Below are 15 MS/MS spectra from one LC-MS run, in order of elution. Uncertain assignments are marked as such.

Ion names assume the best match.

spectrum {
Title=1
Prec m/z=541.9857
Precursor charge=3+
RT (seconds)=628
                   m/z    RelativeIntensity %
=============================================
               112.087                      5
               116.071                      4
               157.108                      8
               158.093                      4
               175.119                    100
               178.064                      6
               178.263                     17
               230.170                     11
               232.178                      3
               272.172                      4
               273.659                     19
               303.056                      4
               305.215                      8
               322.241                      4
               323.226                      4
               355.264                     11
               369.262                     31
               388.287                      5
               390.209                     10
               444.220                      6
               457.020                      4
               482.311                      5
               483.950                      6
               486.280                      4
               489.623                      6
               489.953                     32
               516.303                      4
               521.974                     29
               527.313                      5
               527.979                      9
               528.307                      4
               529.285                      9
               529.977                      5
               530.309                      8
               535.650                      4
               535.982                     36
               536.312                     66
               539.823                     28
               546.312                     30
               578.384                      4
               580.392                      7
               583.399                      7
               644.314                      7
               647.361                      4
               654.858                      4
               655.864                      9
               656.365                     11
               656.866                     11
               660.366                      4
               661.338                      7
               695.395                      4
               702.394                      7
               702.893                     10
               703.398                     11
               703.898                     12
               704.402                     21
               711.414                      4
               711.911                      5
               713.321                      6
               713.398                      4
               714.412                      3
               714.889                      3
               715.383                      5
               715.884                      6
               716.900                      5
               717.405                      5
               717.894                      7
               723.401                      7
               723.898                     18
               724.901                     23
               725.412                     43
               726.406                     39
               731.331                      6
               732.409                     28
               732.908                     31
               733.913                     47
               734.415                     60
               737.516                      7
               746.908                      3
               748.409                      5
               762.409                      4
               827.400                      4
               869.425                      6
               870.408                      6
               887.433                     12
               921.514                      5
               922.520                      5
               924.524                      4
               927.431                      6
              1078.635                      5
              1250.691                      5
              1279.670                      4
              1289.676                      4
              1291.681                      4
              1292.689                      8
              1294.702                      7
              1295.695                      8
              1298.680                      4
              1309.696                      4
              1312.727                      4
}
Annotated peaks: {"175.119": "y(1)", "536.312": "p-NH3+++", "725.412": "b(7)++", "535.982": "p-H2O+++", "369.262": "b(1)++", "546.312": "y(4)", "539.823": "b(4)++", "273.659": "y(4)++", "887.433": "y(7)", "529.285": "y(4)-NH3", "157.108": "y(1)-H2O", "305.215": "whole tag", "644.314": "y(5)-NH3", "737.516": "b(1)", "661.338": "y(5)", "869.425": "y(7)-H2O", "444.220": "y(7)++", "713.321": "PEDTNR internal", "870.408": "y(7)-NH3", "717.405": "b(7)-NH3++ 13C", "1078.635": "b(4)", "112.087": "imm R-NH3", "482.311": "b(3)++", "716.900": "b(7)-NH3++", "158.093": "y(1)-NH3"}
Interpretation: (tmtpro)-K(tmtpro)PEDTNRR
Confidence in the match: 98%
Close rivals: none close

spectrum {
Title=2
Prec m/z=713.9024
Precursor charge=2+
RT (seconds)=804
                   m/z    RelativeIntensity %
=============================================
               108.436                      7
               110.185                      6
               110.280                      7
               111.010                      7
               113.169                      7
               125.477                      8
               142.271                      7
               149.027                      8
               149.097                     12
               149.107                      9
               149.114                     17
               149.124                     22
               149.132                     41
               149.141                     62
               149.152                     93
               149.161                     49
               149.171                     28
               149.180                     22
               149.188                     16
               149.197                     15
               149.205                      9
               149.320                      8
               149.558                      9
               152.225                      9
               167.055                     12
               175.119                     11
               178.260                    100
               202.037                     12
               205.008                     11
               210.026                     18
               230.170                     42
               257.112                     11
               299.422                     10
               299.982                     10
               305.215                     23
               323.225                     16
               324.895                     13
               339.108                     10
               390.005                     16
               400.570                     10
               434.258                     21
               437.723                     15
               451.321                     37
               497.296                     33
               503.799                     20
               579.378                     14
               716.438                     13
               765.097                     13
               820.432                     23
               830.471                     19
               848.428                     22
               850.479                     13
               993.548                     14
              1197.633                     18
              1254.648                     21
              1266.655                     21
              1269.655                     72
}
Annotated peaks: {"451.321": "y(1)", "305.215": "whole tag", "820.432": "a(5)", "848.428": "b(5)", "434.258": "b(1)", "830.471": "y(5)", "579.378": "y(2)", "993.548": "y(6)", "716.438": "y(3)"}
Interpretation: (tmtpro)-EYGGHQK(tmtpro)
Confidence in the match: 90%
Close rivals: none close

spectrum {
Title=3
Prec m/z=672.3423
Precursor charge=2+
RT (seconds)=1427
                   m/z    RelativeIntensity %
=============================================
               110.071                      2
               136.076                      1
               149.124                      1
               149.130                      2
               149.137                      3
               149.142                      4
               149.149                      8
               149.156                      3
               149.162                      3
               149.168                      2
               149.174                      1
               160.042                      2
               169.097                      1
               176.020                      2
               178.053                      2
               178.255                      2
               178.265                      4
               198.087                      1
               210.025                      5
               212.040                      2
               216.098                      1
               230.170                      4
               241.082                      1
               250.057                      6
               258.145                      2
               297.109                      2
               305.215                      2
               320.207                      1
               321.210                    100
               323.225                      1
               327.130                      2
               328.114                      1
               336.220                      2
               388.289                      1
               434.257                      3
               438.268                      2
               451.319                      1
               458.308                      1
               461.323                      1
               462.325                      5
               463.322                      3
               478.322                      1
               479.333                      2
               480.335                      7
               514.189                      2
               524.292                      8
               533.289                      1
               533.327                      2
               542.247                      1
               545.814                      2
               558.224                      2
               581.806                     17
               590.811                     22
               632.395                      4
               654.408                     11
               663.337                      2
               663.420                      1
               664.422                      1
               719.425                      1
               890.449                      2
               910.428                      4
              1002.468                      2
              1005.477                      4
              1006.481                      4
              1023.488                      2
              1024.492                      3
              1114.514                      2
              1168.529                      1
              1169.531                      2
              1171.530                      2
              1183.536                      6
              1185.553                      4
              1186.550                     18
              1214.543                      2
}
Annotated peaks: {"581.806": "b(8)++", "524.292": "b(7)++", "632.395": "b(3)", "910.428": "y(8)", "434.257": "b(1)", "533.327": "b(2)", "305.215": "whole tag", "438.268": "b(5)++", "297.109": "y(2)", "663.337": "p-H2O++", "136.076": "imm Y", "719.425": "b(4)"}
Interpretation: (tmtpro)-EVVSRGDDY
Confidence in the match: 90%
Close rivals: none close

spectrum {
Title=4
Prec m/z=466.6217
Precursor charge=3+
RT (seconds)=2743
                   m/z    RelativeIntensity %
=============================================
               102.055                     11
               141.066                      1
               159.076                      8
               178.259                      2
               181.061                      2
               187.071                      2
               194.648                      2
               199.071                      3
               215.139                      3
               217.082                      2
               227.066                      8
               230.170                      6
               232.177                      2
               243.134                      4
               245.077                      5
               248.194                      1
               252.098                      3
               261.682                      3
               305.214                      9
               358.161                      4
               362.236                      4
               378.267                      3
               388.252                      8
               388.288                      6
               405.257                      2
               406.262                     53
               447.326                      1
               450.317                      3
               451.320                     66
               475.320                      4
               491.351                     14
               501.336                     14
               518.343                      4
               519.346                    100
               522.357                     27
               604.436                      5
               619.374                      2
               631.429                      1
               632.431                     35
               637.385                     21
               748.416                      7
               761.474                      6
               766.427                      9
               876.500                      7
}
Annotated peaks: {"519.346": "b(2)", "451.320": "y(1)", "406.262": "b(1)", "632.431": "b(3)", "522.357": "y(2)", "637.385": "y(3)", "491.351": "a(2)", "501.336": "b(2)-H2O", "102.055": "imm E", "305.214": "whole tag", "766.427": "y(4)", "159.076": "DA-CO internal", "227.066": "ED-H2O internal", "876.500": "b(5)", "748.416": "y(4)-H2O", "761.474": "b(4)", "245.077": "ED internal", "604.436": "a(3)", "358.161": "IED internal", "243.134": "IE internal", "378.267": "a(1)", "261.682": "y(2)++", "215.139": "IE-CO internal", "619.374": "y(3)-H2O", "187.071": "DA internal", "217.082": "ED-CO internal"}
Interpretation: (tmtpro)-TIIEDAK(tmtpro)
Confidence in the match: 99%
Close rivals: none close

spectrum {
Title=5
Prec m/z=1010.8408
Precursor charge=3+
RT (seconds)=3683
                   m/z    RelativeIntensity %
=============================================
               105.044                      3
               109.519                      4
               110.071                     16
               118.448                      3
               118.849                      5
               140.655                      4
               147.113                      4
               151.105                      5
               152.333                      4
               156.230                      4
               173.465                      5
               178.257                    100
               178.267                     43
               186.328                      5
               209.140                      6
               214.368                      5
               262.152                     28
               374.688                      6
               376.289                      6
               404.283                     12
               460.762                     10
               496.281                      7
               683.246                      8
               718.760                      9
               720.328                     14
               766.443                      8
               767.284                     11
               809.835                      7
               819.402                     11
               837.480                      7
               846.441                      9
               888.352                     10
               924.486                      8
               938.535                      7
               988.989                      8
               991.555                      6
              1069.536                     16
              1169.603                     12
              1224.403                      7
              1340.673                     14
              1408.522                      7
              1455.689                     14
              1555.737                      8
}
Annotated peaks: {"262.152": "y(2)", "1069.536": "y(10)", "110.071": "imm H", "720.328": "y(7)", "1455.689": "y(14)", "1340.673": "y(13)", "404.283": "b(1)", "1169.603": "b(9)", "819.402": "y(8)", "766.443": "b(5)", "837.480": "b(6)", "938.535": "b(7)", "991.555": "b(8)-H2O", "376.289": "a(1)"}
Interpretation: (tmtpro)-VAFSGATAC(cam)VAHVDGVDLHVANTGDSR
Confidence in the match: 90%
Close rivals: none close

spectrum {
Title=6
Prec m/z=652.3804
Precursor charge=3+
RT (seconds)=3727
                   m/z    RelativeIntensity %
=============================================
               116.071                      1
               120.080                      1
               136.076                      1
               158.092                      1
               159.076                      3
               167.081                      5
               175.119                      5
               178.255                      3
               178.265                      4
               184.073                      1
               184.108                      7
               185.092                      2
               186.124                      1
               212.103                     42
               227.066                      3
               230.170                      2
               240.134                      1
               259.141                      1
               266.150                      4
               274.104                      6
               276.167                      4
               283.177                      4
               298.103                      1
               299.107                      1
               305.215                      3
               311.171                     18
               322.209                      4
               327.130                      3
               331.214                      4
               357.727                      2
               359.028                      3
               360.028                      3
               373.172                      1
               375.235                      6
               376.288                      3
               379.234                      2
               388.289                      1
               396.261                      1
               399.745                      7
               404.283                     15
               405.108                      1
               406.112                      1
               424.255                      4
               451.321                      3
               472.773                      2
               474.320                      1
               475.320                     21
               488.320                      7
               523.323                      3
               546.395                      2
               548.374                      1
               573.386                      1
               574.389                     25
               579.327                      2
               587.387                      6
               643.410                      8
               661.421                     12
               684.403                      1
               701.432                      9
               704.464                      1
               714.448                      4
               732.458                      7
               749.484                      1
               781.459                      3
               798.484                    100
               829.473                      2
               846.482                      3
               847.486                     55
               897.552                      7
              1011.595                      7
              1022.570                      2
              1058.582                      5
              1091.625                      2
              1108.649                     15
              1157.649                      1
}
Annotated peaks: {"798.484": "y(7)", "847.486": "b(6)", "212.103": "PN internal", "574.389": "b(3)", "475.320": "b(2)", "311.171": "PNV internal", "404.283": "b(1)", "1108.649": "y(10)", "661.421": "b(4)", "701.432": "y(6)", "643.410": "b(4)-H2O", "897.552": "y(8)", "399.745": "y(7)++", "488.320": "y(4)", "1011.595": "y(9)", "184.108": "PN-CO internal", "732.458": "b(5)", "587.387": "y(5)", "274.104": "SAD internal", "375.235": "y(3)", "1058.582": "b(8)", "175.119": "y(1)", "424.255": "PNVI internal", "276.167": "y(2)", "714.448": "b(5)-H2O", "781.459": "y(7)-NH3", "305.215": "whole tag", "327.130": "DPN internal", "159.076": "SA internal", "376.288": "a(1)", "523.323": "PNVIV internal", "1091.625": "y(10)-NH3", "546.395": "a(3)", "829.473": "b(6)-H2O", "1157.649": "b(9)", "259.141": "y(2)-NH3", "704.464": "a(5)", "158.092": "y(1)-NH3", "373.172": "VSAD internal", "684.403": "y(6)-NH3"}
Interpretation: (tmtpro)-VAVSADPNVPNVIVTR
Confidence in the match: 99%
Close rivals: none close

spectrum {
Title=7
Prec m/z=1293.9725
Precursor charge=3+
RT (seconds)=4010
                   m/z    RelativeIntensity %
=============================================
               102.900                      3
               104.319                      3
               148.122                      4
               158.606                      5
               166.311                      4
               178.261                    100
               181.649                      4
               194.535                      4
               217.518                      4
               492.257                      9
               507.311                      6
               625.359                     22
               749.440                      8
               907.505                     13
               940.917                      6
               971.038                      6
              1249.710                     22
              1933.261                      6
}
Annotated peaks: {"625.359": "y(8)++", "1249.710": "y(8)", "907.505": "b(6)", "492.257": "y(4)", "749.440": "b(4)", "507.311": "b(2)"}
Interpretation: (tmtpro)-TTLEGTPATYQGDVYYC(cam)AGYDPPMK(tmtpro)PYGR
Confidence in the match: 60%
Close rivals: none close

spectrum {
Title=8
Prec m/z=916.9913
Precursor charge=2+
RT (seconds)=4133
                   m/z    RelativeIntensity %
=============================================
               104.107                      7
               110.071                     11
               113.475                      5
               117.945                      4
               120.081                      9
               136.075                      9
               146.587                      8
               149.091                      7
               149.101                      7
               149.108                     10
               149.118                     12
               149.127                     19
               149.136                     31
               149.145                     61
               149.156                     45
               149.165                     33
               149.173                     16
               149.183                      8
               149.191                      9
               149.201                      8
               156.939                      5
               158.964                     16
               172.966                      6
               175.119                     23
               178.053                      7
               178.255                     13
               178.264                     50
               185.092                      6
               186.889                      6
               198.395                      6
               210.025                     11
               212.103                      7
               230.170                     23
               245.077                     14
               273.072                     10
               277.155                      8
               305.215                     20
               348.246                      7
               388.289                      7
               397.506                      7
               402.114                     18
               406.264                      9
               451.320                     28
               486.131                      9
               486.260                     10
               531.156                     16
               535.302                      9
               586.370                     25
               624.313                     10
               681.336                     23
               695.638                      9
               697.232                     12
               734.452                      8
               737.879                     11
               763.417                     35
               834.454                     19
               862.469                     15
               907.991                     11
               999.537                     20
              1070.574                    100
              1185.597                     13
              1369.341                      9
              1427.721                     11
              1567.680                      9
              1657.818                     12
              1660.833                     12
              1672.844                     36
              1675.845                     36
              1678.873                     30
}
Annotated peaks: {"1070.574": "y(9)", "763.417": "b(4)", "586.370": "y(5)", "681.336": "b(9)++", "175.119": "y(1)", "305.215": "whole tag", "999.537": "y(8)", "834.454": "b(5)", "862.469": "y(7)", "1185.597": "y(10)", "1427.721": "y(12)", "110.071": "imm H", "907.991": "p-H2O++", "737.879": "b(10)++", "624.313": "b(8)++", "486.260": "b(6)++", "535.302": "b(2)", "406.264": "b(1)", "120.081": "imm F"}
Interpretation: (tmtpro)-TELDAHFENLLAR
Confidence in the match: 90%
Close rivals: none close

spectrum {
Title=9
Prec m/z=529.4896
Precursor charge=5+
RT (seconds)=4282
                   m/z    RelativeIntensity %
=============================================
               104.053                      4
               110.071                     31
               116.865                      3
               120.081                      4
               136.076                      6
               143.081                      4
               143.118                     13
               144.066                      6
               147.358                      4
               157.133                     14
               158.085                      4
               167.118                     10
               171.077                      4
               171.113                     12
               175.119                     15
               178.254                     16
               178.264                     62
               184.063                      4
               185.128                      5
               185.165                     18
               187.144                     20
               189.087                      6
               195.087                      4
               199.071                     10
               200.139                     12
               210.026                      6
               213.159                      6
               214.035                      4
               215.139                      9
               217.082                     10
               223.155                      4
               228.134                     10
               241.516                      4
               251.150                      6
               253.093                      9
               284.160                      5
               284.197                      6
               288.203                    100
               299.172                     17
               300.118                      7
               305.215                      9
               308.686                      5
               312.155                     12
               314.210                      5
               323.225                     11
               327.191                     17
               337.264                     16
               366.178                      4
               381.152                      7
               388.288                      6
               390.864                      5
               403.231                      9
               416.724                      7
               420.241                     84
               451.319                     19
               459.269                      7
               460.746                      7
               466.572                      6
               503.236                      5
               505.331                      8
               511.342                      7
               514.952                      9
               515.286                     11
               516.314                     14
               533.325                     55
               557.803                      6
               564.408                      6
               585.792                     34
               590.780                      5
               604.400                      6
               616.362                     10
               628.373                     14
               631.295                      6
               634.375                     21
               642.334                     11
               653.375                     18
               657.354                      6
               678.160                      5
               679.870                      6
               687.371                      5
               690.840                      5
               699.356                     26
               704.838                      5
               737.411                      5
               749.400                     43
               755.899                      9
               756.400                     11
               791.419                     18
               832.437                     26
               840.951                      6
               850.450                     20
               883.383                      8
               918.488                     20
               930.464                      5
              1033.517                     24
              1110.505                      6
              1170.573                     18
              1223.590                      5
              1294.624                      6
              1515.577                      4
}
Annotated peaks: {"288.203": "y(2)", "420.241": "b(1)", "533.325": "b(2)", "749.400": "b(4)", "585.792": "y(10)++", "110.071": "imm H", "832.437": "b(5)-H2O", "699.356": "y(12)++", "1033.517": "y(9)", "634.375": "b(3)", "918.488": "y(8)", "850.450": "b(5)", "187.144": "IT-CO internal", "653.375": "y(5)", "1170.573": "y(10)", "185.165": "LV-CO internal", "791.419": "y(14)++", "299.172": "AIN internal", "327.191": "y(5)++", "175.119": "y(1)", "157.133": "AI-CO internal", "516.314": "y(4)", "143.118": "VA-CO internal", "200.139": "IN-CO internal", "171.113": "VA internal", "642.334": "y(11)++", "756.400": "y(13)++ 13C", "228.134": "IN internal", "199.071": "TD-H2O internal", "217.082": "TD internal", "616.362": "b(3)-H2O", "253.093": "HD internal", "403.231": "y(3)", "215.139": "IT internal", "305.215": "whole tag", "755.899": "y(13)++", "505.331": "a(2)", "381.152": "HDGA internal", "189.087": "TD-CO internal", "251.150": "IH internal", "840.951": "y(15)++", "284.197": "LVA internal", "466.572": "y(12)+++", "213.159": "LV internal", "314.210": "TLV internal", "503.236": "HHLD internal", "690.840": "y(12)-NH3++", "185.128": "AI internal", "390.864": "y(10)+++", "366.178": "IHD internal", "223.155": "IH-CO internal"}
Interpretation: (tmtpro)-DITDTLVAINIHDGAHHLDLR
Confidence in the match: 99%
Close rivals: none close

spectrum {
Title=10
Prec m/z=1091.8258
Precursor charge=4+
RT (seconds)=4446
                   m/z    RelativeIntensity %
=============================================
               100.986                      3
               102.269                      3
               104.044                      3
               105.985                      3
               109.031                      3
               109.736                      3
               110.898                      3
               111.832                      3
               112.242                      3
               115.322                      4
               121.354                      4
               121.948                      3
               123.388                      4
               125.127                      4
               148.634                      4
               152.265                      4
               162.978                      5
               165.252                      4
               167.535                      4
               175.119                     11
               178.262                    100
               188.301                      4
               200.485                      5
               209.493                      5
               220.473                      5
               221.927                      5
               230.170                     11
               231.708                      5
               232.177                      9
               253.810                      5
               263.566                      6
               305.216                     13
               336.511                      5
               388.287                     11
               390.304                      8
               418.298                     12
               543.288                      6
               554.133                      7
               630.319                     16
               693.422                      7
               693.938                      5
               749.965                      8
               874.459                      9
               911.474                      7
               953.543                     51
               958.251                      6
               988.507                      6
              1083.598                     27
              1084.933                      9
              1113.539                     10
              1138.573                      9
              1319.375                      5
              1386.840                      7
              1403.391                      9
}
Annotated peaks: {"953.543": "y(9)", "630.319": "y(6)", "305.216": "whole tag", "418.298": "b(1)", "175.119": "y(1)", "1113.539": "b(7)", "874.459": "b(10)++", "1138.573": "b(15)++", "749.965": "y(11)++", "390.304": "a(1)", "911.474": "b(5)", "693.422": "y(10)++", "988.507": "b(12)++", "543.288": "y(5)"}
Interpretation: (tmtpro)-ISENYSDK(tmtpro)SDVENADESSSSILK(tmtpro)PLISPAAER
Confidence in the match: 90%
Close rivals: none close

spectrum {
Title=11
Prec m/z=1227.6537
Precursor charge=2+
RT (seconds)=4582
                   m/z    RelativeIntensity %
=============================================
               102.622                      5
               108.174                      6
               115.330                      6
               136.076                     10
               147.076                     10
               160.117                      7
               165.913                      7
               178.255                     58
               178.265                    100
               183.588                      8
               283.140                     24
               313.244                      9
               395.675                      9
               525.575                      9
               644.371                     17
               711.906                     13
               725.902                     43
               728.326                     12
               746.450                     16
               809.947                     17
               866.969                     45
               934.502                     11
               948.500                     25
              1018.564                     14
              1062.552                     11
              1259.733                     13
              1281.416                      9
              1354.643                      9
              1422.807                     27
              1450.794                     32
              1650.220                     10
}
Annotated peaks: {"866.969": "b(14)++", "725.902": "b(11)++", "1450.794": "b(11)", "1422.807": "a(11)", "948.500": "b(15)++", "283.140": "PAN internal", "809.947": "b(13)++", "644.371": "b(10)++", "746.450": "b(4)", "1018.564": "b(7)", "1062.552": "b(17)++", "147.076": "y(1)", "136.076": "imm Y"}
Interpretation: (tmtpro)-GRLDSGQVGLYPANYVEAIQ
Confidence in the match: 90%
Close rivals: none close

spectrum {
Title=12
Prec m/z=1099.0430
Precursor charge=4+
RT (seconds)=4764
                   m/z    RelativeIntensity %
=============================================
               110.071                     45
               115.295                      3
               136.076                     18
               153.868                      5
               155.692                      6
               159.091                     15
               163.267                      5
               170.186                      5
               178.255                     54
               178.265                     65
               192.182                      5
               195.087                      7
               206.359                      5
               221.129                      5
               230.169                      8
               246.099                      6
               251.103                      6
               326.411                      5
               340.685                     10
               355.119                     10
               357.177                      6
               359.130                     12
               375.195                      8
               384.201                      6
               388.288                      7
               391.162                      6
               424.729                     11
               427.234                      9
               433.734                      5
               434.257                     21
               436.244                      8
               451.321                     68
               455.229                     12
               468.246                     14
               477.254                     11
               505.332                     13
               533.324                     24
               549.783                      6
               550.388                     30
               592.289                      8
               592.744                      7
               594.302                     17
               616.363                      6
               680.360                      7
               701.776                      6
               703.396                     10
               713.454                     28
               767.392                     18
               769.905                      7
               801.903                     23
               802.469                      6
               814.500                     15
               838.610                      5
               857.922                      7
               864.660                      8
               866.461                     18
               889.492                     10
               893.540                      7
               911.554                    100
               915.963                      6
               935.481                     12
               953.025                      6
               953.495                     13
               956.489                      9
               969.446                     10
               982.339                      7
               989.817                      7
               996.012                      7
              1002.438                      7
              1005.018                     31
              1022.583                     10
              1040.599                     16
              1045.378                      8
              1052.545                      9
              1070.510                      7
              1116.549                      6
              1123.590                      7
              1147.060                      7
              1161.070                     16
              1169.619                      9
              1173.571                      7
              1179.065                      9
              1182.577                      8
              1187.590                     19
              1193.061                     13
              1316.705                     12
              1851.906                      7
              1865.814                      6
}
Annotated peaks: {"911.554": "y(5)", "451.321": "y(1)", "110.071": "imm H", "1005.018": "y(14)++", "550.388": "y(2)", "713.454": "y(3)", "533.324": "b(2)", "434.257": "b(1)", "1187.590": "b(8)", "866.461": "b(5)", "136.076": "imm Y", "767.392": "b(4)", "1040.599": "y(6)", "814.500": "y(4)", "159.091": "imm W", "953.495": "b(6)", "505.332": "a(2)", "1193.061": "b(18)++", "455.229": "PPPY internal", "935.481": "b(6)-H2O", "1316.705": "y(8)", "703.396": "b(4)-CH4SO", "355.119": "HGC(cam) internal", "889.492": "b(6)-CH4SO", "1022.583": "y(6)-H2O", "956.489": "y(13)++", "592.289": "PPPYH internal", "195.087": "HG internal", "996.012": "y(14)-H2O++", "680.360": "b(3)", "1123.590": "b(8)-CH4SO", "1173.571": "y(17)-NH3++", "893.540": "y(5)-H2O", "1116.549": "b(7)", "616.363": "b(3)-CH4SO", "357.177": "NLE internal", "251.103": "SY internal"}
Interpretation: (tmtpro)-EVM(ox)SVSYASTNLEWLHGC(cam)PPPYHTFEEPTYVK(tmtpro)
Confidence in the match: 99%
Close rivals: none close

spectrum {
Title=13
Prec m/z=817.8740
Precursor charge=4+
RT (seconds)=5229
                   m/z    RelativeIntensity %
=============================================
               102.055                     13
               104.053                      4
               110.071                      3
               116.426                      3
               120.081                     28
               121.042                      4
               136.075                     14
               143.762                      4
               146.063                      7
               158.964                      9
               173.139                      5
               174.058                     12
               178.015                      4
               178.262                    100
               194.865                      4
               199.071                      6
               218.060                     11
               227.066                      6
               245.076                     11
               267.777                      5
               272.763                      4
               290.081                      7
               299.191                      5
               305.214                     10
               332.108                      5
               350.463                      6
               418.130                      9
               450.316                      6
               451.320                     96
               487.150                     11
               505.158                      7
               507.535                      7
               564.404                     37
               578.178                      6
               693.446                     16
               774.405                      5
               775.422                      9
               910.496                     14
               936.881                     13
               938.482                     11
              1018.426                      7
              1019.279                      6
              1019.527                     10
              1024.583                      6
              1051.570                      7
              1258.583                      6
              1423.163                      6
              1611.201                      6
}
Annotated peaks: {"451.320": "y(1)", "564.404": "y(2)", "120.081": "imm F", "693.446": "y(3)", "910.496": "y(5)", "136.075": "imm Y", "102.055": "imm E", "174.058": "b(1)", "487.150": "b(4)-H2O", "218.060": "GC(cam) internal", "245.076": "ED internal", "305.214": "whole tag", "418.130": "b(3)", "146.063": "a(1)", "290.081": "C(cam)E internal", "505.158": "b(4)", "227.066": "ED-H2O internal", "332.108": "EDS internal", "104.053": "imm M"}
Interpretation: (ac)-MEDSMDMNM(ox)SPLRPQNYLFGC(cam)ELK(tmtpro)
Confidence in the match: 35%
Close rivals: (ac)-MEDSMDM(ox)NMSPLRPQNYLFGC(cam)ELK(tmtpro), probability 35%; (ac)-MEDSM(ox)DMNMSPLRPQNYLFGC(cam)ELK(tmtpro), probability 20%
The fragments leave the site open.

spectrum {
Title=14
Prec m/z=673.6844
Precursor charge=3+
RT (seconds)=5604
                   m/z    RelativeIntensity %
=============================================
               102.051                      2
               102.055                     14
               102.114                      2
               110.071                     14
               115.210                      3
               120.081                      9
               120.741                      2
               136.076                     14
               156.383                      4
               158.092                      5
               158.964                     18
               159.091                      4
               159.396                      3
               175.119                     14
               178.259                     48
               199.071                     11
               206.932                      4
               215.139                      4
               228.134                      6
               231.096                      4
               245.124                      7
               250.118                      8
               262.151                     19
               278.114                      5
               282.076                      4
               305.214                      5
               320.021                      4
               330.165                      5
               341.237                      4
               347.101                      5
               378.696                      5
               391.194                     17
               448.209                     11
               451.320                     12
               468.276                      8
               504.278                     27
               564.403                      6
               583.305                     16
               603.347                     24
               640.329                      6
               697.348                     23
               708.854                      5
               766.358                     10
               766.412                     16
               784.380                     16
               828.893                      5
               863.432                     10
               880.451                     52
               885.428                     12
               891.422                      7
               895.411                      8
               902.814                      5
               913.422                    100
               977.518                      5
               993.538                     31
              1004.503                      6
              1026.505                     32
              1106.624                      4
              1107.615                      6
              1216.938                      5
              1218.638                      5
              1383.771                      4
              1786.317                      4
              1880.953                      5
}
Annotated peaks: {"913.422": "b(6)", "880.451": "y(7)", "1026.505": "b(7)", "993.538": "y(8)", "504.278": "y(4)", "603.347": "y(5)", "697.348": "b(4)", "262.151": "y(2)", "391.194": "y(3)", "784.380": "b(5)", "583.305": "b(2)", "766.412": "y(6)", "136.076": "imm Y", "175.119": "y(1)", "102.055": "imm E", "885.428": "a(6)", "863.432": "y(7)-NH3", "895.411": "b(6)-H2O", "468.276": "b(1)", "250.118": "NY-CO internal", "245.124": "y(2)-NH3", "640.329": "b(3)", "228.134": "IN internal", "158.092": "y(1)-NH3", "330.165": "SEI internal", "305.214": "whole tag", "278.114": "NY internal", "1218.638": "y(10)-NH3", "1106.624": "y(9)"}
Interpretation: (tmtpro)-YDGGSEIINYVLESR
Confidence in the match: 99%
Close rivals: none close

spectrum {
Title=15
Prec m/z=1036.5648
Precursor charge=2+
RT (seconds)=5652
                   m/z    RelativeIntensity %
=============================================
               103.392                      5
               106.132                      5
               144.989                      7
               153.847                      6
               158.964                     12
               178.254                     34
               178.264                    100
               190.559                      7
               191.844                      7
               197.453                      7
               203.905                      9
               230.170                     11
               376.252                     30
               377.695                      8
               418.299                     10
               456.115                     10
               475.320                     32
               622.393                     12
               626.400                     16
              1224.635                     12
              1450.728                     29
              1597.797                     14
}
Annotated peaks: {"475.320": "b(2)", "376.252": "b(1)", "1450.728": "y(12)", "626.400": "y(5)", "1597.797": "y(13)", "1224.635": "y(10)", "622.393": "b(3)"}
Interpretation: (tmtpro)-AVFPEGPWEEPLQLR
Confidence in the match: 90%
Close rivals: none close

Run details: Species: Mus musculus. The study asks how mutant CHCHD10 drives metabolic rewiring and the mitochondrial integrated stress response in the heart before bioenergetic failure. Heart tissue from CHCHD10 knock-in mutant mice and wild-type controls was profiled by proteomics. The sample: material: heart. Digested with trypsin. Data were collected with HCD fragmentation on Orbitrap Fusion Lumos.